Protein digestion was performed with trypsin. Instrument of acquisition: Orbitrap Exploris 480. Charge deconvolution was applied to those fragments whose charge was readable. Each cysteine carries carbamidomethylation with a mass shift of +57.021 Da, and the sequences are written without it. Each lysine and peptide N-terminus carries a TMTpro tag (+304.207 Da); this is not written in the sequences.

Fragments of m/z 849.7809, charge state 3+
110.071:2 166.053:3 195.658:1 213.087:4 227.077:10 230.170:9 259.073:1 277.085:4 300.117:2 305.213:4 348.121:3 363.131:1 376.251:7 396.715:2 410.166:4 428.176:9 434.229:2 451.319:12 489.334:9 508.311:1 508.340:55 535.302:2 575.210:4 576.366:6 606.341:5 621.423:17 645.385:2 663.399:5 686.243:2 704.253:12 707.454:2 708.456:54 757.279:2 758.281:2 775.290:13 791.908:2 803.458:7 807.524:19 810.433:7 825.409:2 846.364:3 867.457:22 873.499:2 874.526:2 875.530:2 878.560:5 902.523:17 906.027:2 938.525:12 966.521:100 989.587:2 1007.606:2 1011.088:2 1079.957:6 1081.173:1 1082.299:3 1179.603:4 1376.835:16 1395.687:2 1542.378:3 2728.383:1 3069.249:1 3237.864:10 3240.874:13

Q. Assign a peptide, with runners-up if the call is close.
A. ALSSM[Oxidation]GVPDSQM[Oxidation]EAVSLGK (very strong, 99%)

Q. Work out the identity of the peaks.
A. 451.319 (y1), 508.340 (y2), 621.423 (y3), 708.456 (y4), 807.524 (y5), 878.560 (y6), 1007.606 (y7), 376.251 (b1), 489.334 (b2), 576.366 (b3), 663.399 (b4), 810.433 (b5), 867.457 (b6), 966.521 (b7), 989.587 (y7-H2O), 645.385 (b4-H2O), 803.458 (b6-CH4SO), 902.523 (b7-CH4SO), 938.525 (a7), 213.087 (int. PD), 259.073 (int. M[Oxidation]E-H2O), 277.085 (int. M[Oxidation]E), 300.117 (int. PDS), 348.121 (int. M[Oxidation]EA), 363.131 (int. SQM[Oxidation]), 428.176 (int. PDSQ), 575.210 (int. PDSQM[Oxidation]), 704.253 (int. PDSQM[Oxidation]E), 305.213 (tag ion)